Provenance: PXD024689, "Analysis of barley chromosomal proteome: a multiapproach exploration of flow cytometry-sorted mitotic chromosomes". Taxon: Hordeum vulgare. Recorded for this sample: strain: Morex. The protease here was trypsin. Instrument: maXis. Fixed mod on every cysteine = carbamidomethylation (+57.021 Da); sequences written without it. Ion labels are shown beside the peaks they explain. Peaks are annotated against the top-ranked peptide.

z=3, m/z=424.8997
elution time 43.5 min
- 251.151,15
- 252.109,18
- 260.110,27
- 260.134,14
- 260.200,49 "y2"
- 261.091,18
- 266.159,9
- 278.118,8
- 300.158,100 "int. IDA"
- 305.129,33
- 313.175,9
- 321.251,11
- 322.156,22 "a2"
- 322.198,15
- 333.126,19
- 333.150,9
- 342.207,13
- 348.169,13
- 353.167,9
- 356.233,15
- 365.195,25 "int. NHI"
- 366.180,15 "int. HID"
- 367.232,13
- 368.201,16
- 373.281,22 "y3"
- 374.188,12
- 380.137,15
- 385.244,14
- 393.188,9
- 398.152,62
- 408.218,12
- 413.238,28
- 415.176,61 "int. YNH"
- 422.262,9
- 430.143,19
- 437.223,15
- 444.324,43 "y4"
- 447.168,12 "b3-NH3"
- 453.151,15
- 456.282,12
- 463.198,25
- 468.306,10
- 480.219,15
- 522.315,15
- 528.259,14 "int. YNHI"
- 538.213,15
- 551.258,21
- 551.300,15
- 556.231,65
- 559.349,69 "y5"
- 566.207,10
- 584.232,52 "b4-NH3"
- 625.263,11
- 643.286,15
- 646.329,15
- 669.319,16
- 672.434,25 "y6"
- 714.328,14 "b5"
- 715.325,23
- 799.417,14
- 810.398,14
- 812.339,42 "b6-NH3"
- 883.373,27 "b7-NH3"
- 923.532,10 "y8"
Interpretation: WYNHIDALLK (firm)
Modified residues: none | Elemental formula: C61H89N15O15 | Monoisotopic mass: 1271.6663 Da | Error: +8.6 ppm | Cleavages seen: 6 of 9 | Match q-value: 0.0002 | Source protein: Translation elongation factor EF1B beta/delta subunit guanine nucleotide exchange domain-containing protein (LOC123425324, M0YVB7) | Residues: 56-65